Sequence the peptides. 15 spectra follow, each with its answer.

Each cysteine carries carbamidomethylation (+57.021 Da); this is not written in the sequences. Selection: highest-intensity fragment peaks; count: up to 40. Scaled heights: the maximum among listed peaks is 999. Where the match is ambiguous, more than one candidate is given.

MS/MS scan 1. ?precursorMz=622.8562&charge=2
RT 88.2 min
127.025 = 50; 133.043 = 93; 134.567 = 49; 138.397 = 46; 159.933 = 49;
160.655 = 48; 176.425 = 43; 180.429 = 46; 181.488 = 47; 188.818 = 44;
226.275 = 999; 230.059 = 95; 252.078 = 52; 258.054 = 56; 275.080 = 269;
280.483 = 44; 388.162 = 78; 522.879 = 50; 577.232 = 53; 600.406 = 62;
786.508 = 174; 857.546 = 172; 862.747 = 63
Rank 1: CNLASVVLQLK
How sure: 90%
Monoisotopic mass: 1243.6958 Da; Share of listed intensity explained: 34%; Protein's organism: Chlamydomonas reinhardtii; Order taken from the database: C1-N2, S5-V6, V7-K11
Peaks accounted for: {"275.080": "b_2", "786.508": "y_7", "857.546": "y_8", "133.043": "a_1", "388.162": "b_3", "600.406": "y_5", "258.054": "b_2-NH3"}

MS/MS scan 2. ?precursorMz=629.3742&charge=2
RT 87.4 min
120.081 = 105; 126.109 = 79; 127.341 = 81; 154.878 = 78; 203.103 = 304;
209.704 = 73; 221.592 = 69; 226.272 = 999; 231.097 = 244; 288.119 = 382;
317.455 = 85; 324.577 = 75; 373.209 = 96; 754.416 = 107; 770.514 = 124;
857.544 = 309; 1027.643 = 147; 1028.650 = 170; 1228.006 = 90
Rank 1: TEGLSGVALALVK
How sure: 90%
Monoisotopic mass: 1256.7340 Da; Share of listed intensity explained: 46%; Protein's organism: Chlamydomonas reinhardtii; Order taken from the database: T1-E2, G6-K13
Peaks accounted for: {"288.119": "b_3", "857.544": "y_9", "203.103": "a_2", "231.097": "b_2", "1028.650": "y_11 isotope", "1027.643": "y_11", "770.514": "y_8"}

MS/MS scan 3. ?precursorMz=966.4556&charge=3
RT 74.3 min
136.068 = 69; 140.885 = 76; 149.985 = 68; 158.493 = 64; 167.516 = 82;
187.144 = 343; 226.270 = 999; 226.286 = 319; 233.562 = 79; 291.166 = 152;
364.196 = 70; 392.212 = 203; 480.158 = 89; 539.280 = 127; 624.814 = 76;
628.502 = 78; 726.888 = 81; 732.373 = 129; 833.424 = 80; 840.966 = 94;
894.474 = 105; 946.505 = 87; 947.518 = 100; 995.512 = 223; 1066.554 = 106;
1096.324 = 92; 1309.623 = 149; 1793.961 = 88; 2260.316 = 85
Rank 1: TIPAHNQAITCM[+15.9949]AYDQATNQLFTGSK
How sure: 90%
Monoisotopic mass: 2896.3484 Da; Share of listed intensity explained: 39%; Protein's organism: Chlamydomonas reinhardtii; Order taken from the database: T1-A8, T10-Y14, D15-Q16, N19-L21, G24-K26
Peaks accounted for: {"187.144": "a_2", "995.512": "y_9", "392.212": "y_4", "291.166": "y_3", "1309.623": "y_12", "539.280": "y_5", "1066.554": "y_10", "894.474": "y_8", "480.158": "int TCM[+15.9949]A", "946.505": "b_9", "833.424": "b_8"}

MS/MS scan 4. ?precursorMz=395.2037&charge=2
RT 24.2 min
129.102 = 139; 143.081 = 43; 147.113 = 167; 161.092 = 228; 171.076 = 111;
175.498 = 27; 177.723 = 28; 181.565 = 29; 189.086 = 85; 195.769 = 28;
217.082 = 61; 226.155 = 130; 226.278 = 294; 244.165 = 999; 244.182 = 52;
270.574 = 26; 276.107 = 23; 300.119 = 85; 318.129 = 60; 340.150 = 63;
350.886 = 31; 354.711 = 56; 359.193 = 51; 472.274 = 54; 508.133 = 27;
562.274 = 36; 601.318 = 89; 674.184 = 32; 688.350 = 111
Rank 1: TSELDPK
How sure: 99%
Monoisotopic mass: 788.3916 Da; Share of listed intensity explained: 75%; Protein's organism: Chlamydomonas reinhardtii; Order taken from the database: none
Peaks accounted for: {"244.165": "y_2", "161.092": "a_2", "147.113": "y_1", "129.102": "y_1-H2O", "226.155": "y_2-H2O", "688.350": "y_6", "171.076": "b_2-H2O", "601.318": "y_5", "189.086": "b_2", "300.119": "b_3-H2O", "217.082": "int SE", "318.129": "b_3", "472.274": "y_4", "359.193": "y_3"}

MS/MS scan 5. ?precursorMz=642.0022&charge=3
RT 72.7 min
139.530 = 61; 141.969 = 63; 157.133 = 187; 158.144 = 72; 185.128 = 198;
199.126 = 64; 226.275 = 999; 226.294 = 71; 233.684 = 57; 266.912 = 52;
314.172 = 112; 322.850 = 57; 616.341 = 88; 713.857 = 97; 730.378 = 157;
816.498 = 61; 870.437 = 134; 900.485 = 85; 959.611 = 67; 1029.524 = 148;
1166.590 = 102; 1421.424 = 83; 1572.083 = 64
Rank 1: LAAEILM[+15.9949]HEAVNIQEAR
How sure: 90%
Monoisotopic mass: 1922.9884 Da; Share of listed intensity explained: 43%; Protein's organism: Chlamydomonas reinhardtii; Order taken from the database: L1-A2, A3-I5, L6-M7, A10-V11, I13-R17
Peaks accounted for: {"185.128": "b_2", "157.133": "a_2", "730.378": "y_6", "1029.524": "y_9", "870.437": "y_15^2+", "314.172": "int AEI", "1166.590": "y_10", "713.857": "y_12^2+", "616.341": "y_5", "900.485": "y_8"}

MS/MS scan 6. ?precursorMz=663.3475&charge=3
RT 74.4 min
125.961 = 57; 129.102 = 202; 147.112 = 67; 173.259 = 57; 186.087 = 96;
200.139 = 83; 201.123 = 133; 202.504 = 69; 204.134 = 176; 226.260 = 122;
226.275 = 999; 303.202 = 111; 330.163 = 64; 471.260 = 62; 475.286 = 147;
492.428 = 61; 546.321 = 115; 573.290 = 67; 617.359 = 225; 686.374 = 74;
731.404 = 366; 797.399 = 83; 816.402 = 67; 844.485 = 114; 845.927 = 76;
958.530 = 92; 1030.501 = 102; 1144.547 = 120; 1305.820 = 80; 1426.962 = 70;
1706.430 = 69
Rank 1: DLKESLESGANINAATAVGK
How sure: 99%
Monoisotopic mass: 1987.0222 Da; Share of listed intensity explained: 57%; Protein's organism: Chlamydomonas reinhardtii; Order taken from the database: D1-S5, E7-A10, T16-A17
Peaks accounted for: {"731.404": "y_8", "617.359": "y_7", "129.102": "y_1-H2O", "204.134": "y_2", "475.286": "y_5", "201.123": "a_2", "1144.547": "b_11", "546.321": "y_6", "844.485": "y_9", "303.202": "y_3", "1030.501": "b_10", "186.087": "int AN", "958.530": "y_10", "797.399": "b_7-H2O", "686.374": "b_6", "147.112": "y_1", "573.290": "b_5", "330.163": "int ESL", "471.260": "y_10-NH3^2+"}

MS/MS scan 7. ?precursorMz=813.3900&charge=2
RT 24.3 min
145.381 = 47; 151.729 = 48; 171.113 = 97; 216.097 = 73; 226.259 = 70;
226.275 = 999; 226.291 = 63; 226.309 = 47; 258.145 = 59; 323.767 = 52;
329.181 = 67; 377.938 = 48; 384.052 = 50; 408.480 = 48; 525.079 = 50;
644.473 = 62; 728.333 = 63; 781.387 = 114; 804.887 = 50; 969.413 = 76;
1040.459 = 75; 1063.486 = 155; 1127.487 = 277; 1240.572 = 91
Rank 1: VASQLSASDKESM[+15.9949]EK
How sure: 90%
Monoisotopic mass: 1624.7614 Da; Share of listed intensity explained: 39%; Order taken from the database: V1-A2, S8-K15
Peaks accounted for: {"1127.487": "y_10", "1063.486": "y_10-CH4SO", "781.387": "p-CH4SO^2+", "171.113": "b_2", "1240.572": "y_11", "969.413": "y_8", "1040.459": "y_9", "329.181": "int SQL", "728.333": "y_13^2+", "258.145": "b_3"}

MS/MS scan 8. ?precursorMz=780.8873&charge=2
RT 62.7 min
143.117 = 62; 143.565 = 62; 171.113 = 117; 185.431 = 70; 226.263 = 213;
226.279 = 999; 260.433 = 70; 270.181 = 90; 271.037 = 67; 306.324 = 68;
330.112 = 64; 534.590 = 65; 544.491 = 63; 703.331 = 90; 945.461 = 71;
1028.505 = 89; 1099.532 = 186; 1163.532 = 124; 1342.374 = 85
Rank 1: GIVQAM[+15.9949]ELQAEAER
How sure: 90%
Monoisotopic mass: 1559.7614 Da; Share of listed intensity explained: 28%; Protein's organism: Chlamydomonas reinhardtii; Order taken from the database: G1-I2, A5-M6, E7-L8, Q9-R14
Peaks accounted for: {"1099.532": "y_10-CH4SO", "1163.532": "y_10", "171.113": "b_2", "703.331": "y_6", "270.181": "b_3", "945.461": "y_8", "143.117": "a_2"}

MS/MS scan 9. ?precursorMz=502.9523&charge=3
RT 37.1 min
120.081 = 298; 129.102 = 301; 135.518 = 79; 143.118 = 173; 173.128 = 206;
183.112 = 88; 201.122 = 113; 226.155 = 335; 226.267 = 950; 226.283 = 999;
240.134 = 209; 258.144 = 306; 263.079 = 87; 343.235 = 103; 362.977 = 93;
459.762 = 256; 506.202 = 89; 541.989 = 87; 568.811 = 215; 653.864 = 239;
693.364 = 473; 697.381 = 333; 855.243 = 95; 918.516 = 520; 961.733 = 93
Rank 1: LSGIFAPKPSAGPHK
How sure: 90%
Monoisotopic mass: 1505.8354 Da; Share of listed intensity explained: 58%; Protein's organism: Chlamydomonas reinhardtii; Order taken from the database: F5-A6, P7-K8, P9-K15
Peaks accounted for: {"918.516": "y_9", "693.364": "y_7", "226.155": "int PK", "697.381": "y_14^2+", "258.144": "b_3", "129.102": "y_1-H2O", "120.081": "Imm-F", "459.762": "y_9^2+", "653.864": "y_13^2+", "568.811": "y_11^2+", "240.134": "b_3-H2O", "173.128": "a_2", "201.122": "b_2", "183.112": "b_2-H2O"}

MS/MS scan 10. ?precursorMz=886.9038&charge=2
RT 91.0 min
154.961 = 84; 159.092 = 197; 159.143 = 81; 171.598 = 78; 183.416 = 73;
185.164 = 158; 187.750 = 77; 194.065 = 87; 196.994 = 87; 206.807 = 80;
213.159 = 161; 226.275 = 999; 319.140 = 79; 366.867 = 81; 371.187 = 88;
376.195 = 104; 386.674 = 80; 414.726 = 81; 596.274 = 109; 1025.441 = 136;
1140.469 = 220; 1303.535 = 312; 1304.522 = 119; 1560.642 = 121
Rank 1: LVAWYDNEWGYSNR
How sure: 90%
Monoisotopic mass: 1771.7954 Da; Share of listed intensity explained: 41%; Order taken from the database: L1-V2, A3-W4, N7-W9, G10-Y11, S12-R14
Peaks accounted for: {"1303.535": "y_10", "1140.469": "y_9", "159.092": "Imm-W", "213.159": "b_2", "185.164": "a_2", "1025.441": "y_8", "1560.642": "y_12", "596.274": "y_5", "376.195": "y_3"}

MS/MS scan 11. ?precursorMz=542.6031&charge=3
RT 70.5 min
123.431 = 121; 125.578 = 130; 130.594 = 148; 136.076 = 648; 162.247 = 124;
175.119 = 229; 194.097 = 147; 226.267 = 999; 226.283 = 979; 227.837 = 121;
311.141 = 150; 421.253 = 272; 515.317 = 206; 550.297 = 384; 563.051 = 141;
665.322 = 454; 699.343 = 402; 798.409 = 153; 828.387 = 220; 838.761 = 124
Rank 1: VYVHEAVYDEFVR
How sure: 99%
Monoisotopic mass: 1624.7886 Da; Share of listed intensity explained: 45%; Protein's organism: Chlamydomonas reinhardtii; Order taken from the database: V1-A6, F11-V12
Peaks accounted for: {"136.076": "Imm-Y", "665.322": "y_5", "699.343": "b_6", "550.297": "y_4", "421.253": "y_3", "175.119": "y_1", "828.387": "y_6", "798.409": "b_7"}

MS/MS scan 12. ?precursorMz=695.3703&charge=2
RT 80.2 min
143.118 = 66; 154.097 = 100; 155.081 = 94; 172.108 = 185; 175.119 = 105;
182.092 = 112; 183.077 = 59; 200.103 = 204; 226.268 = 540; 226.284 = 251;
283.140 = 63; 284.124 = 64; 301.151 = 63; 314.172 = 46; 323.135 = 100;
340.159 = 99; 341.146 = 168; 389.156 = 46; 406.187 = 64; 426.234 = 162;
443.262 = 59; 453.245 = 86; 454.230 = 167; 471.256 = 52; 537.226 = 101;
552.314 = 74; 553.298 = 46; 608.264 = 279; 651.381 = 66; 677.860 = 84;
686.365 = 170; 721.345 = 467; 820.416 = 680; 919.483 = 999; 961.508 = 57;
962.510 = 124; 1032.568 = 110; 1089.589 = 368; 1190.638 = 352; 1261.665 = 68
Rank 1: QATGIVVLAMCAR
How sure: 99%
Monoisotopic mass: 1388.7268 Da; Share of listed intensity explained: 77%; Order taken from the database: C11-A12
Peaks accounted for: {"919.483": "y_8", "820.416": "y_7", "721.345": "y_6", "1089.589": "y_10", "1190.638": "y_11", "608.264": "y_5", "200.103": "b_2", "172.108": "a_2", "686.365": "p-H2O^2+", "341.146": "b_4-NH3", "454.230": "b_5-NH3", "182.092": "b_2-H2O", "1032.568": "y_9", "175.119": "y_1", "537.226": "y_4", "340.159": "b_4-H2O", "453.245": "b_5-H2O", "552.314": "b_6-H2O", "1261.665": "y_12", "651.381": "b_7-H2O", "284.124": "b_3-NH3", "406.187": "y_3", "301.151": "b_3", "283.140": "b_3-H2O", "183.077": "b_2-NH3", "443.262": "a_5", "471.256": "b_5", "389.156": "y_3-NH3", "553.298": "b_6-NH3"}

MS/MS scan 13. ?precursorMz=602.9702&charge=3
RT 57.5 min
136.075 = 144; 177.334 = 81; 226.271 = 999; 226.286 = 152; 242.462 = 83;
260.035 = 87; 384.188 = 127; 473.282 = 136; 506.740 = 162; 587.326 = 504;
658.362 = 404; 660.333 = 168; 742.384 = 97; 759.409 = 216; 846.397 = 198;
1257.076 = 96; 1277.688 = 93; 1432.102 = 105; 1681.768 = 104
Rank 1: TPNAYIADTTTANAQVR
How sure: 90%
Monoisotopic mass: 1805.8908 Da; Share of listed intensity explained: 50%; Order taken from the database: T1-A4, Y5-I6, A7-D8, A14-R17
Peaks accounted for: {"587.326": "y_5", "658.362": "y_6", "759.409": "y_7", "846.397": "b_8", "660.333": "b_6", "136.075": "Imm-Y", "473.282": "y_4", "384.188": "b_4", "742.384": "y_7-NH3"}

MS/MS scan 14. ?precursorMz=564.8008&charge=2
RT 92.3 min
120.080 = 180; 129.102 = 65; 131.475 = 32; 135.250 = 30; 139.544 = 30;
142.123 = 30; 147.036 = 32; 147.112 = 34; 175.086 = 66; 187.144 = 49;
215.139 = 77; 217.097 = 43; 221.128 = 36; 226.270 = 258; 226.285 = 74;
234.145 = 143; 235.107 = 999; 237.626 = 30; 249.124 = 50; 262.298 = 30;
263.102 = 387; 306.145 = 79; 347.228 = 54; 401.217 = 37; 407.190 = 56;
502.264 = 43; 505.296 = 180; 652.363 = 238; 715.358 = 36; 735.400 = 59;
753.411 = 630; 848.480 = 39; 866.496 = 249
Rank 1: DFITFGTLSK
How sure: 99%
Monoisotopic mass: 1127.5863 Da; Share of listed intensity explained: 82%; Protein's organism: Chlamydomonas reinhardtii; Order taken from the database: D1-F2, G6-T7
Peaks accounted for: {"235.107": "a_2", "753.411": "y_7", "263.102": "b_2", "866.496": "y_8", "652.363": "y_6", "120.080": "Imm-F", "505.296": "y_5", "234.145": "y_2", "306.145": "int TFG", "215.139": "int IT", "129.102": "y_1-H2O", "735.400": "y_7-H2O", "407.190": "int TFGT", "347.228": "y_3", "249.124": "int TF", "187.144": "int IT-CO", "848.480": "y_8-H2O", "221.128": "int TF-CO", "147.112": "y_1"}

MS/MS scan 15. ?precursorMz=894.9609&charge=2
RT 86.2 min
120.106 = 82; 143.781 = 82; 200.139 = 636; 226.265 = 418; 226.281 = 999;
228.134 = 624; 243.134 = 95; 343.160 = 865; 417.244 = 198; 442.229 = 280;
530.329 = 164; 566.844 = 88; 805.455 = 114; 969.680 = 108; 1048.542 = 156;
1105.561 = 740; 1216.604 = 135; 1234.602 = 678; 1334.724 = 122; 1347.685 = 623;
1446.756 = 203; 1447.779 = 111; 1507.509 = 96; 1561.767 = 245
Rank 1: INDVNKNSQLRNM[+15.9949]AR
How sure: 90%
Monoisotopic mass: 1787.9061 Da; Share of listed intensity explained: 55%; Protein's organism: Chlamydomonas reinhardtii; Order taken from the database: I1-N2, N5-K6, N7-R15
Peaks accounted for: {"343.160": "b_3", "1105.561": "y_9", "200.139": "a_2", "228.134": "b_2", "1347.685": "y_11", "442.229": "b_4", "1561.767": "y_13", "1446.756": "y_12", "1216.604": "y_10-NH3"}

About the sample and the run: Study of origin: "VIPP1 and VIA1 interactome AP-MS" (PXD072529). Species listed for the study: Synechocystis sp. PCC 6803 and Chlamydomonas reinhardtii. Sample details: extract: co-immunoprecipitation eluate, in-gel trypsin digest. The protease used was trypsin. Ions fragmented via HCD.